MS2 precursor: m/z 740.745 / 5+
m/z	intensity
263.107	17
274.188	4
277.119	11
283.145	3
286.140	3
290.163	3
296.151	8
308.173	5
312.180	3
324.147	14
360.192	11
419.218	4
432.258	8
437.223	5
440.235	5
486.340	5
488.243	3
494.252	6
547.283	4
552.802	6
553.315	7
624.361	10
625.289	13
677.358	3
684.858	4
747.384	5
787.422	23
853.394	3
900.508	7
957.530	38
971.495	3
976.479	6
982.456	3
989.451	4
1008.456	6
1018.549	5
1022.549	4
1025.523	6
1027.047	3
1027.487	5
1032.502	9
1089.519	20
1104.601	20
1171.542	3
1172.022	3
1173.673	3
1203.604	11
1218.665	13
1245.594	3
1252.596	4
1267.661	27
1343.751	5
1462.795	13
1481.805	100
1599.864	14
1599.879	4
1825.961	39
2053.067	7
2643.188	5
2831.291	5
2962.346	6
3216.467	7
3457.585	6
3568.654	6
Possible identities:
  VPQQEEAAEEEELEEPAAPAASAGAGSAYADVLM[+15.9949]PR: uncertain, 60%
  anything else: uncertain, 40%
Measured neutral mass: 3698.689 Da
Fragment ions: 853.394: b8, 982.456: b9, 625.289: y12-NH3^2, 971.495: y21-H2O^2

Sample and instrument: Sample organism: Streptomyces rimosus subsp. rimosus. Recorded for this sample: material: cells. Cleaved with trypsin. Instrument used: Q Exactive HF. Processing: isotope clusters collapsed and converted to charge 1; other peaks left as measured.